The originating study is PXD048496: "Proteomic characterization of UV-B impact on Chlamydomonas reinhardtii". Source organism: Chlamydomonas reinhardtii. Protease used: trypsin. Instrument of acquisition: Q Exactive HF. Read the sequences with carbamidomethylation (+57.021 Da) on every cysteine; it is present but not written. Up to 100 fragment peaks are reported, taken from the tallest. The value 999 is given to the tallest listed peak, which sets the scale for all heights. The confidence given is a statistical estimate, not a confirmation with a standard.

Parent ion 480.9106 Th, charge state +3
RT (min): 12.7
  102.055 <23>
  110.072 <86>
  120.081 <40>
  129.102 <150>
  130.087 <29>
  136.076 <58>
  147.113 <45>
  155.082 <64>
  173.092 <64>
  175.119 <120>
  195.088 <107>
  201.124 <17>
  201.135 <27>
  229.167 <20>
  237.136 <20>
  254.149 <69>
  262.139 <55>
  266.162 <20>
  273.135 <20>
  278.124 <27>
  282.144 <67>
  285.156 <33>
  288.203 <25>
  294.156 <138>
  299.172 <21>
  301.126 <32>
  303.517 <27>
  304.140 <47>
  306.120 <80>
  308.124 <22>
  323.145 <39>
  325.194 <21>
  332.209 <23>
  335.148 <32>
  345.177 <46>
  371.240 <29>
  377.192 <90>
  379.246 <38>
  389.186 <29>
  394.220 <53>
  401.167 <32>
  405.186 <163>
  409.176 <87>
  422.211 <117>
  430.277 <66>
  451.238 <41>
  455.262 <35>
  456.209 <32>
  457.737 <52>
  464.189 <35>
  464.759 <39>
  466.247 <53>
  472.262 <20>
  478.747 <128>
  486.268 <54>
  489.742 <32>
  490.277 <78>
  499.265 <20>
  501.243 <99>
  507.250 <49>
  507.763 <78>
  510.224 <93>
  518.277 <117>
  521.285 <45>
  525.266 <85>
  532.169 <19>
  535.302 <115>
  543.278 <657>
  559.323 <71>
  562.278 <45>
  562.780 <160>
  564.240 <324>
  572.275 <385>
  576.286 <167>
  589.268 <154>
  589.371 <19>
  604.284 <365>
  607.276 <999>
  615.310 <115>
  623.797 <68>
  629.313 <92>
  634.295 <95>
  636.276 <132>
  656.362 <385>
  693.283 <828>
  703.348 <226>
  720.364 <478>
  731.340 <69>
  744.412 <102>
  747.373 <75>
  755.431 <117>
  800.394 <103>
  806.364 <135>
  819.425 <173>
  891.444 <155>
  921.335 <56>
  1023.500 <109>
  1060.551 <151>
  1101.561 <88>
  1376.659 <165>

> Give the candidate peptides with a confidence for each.
EAVQGHVLPTM(ox)DK - 99%

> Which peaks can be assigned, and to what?
147.113: y1
262.139: y2
409.176: y3
510.224: y4
607.276: y5
304.140: y5^2+
720.364: y6
819.425: y7
478.747: y8^2+
507.250: y9^2+
466.247: b9^2+
129.102: y1-H2O
130.087: y1-NH3
345.177: y3-CH4SO
543.278: y5-CH4SO
589.268: y5-H2O
656.362: y6-CH4SO
755.431: y7-CH4SO
562.278: y10-H2O^2+
562.780: y10-NH3^2+
282.144: b3-H2O
604.284: b6-H2O
703.348: b7-H2O
457.737: b9-NH3^2+
507.763: b10-H2O^2+
102.055: a1
173.092: a2
285.156: int(VQG)
294.156: int(GHV)
299.172: int(AVQ)
323.145: int(QGH)
110.072: imm(H)
Further peaks fit a co-eluting peptide: ERYDEIANEM(ox)R (3+, m/z 481.22): y1 175.119, b4 564.240, y5 636.276, b5 693.283, b6 806.364